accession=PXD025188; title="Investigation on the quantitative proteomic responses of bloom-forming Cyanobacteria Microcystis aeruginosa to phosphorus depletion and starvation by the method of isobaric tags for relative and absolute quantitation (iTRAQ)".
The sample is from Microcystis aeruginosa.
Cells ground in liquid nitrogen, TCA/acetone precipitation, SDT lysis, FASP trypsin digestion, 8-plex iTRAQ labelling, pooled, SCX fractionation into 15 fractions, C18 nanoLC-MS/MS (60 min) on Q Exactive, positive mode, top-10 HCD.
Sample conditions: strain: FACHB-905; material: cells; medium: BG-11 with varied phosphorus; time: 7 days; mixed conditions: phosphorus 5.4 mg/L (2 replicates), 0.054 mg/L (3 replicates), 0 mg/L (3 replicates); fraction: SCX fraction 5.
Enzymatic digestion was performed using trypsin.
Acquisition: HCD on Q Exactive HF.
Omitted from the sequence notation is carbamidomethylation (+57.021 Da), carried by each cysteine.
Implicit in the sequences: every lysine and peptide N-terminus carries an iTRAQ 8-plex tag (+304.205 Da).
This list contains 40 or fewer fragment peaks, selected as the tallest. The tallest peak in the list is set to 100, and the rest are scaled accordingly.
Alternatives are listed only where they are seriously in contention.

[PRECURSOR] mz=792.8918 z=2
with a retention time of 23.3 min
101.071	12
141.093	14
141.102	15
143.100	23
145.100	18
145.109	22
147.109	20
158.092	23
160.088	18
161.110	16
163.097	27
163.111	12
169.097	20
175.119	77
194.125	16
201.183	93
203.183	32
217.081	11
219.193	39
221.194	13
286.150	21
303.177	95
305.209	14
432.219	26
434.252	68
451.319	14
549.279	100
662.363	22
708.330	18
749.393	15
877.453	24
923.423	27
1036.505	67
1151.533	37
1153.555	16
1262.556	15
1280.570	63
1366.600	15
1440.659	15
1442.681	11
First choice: EDLSQFQ(+0.98)EQR - high, 98%
Molecular formula: C60[13C]7H105N18[15N]O25; Calculated monoisotopic mass: 1583.7734 Da; Intensity explained: 55%; Backbone bonds with an ion: 8 of 9; From protein: Gas vesicle protein C (gvpC, B0JPL0); Order not shown by the fragments: F6-Q7
Ion assignments: 175.119: y1, 303.177: y2, 432.219: y3, 708.330: y5, 923.423: y7, 1036.505: y8, 1151.533: y9, 434.252: b1, 549.279: b2, 662.363: b3, 749.393: b4, 877.453: b5, 1153.555: b7, 158.092: y1-NH3, 286.150: y2-NH3, 101.071: Imm-Q, 305.209: whole tag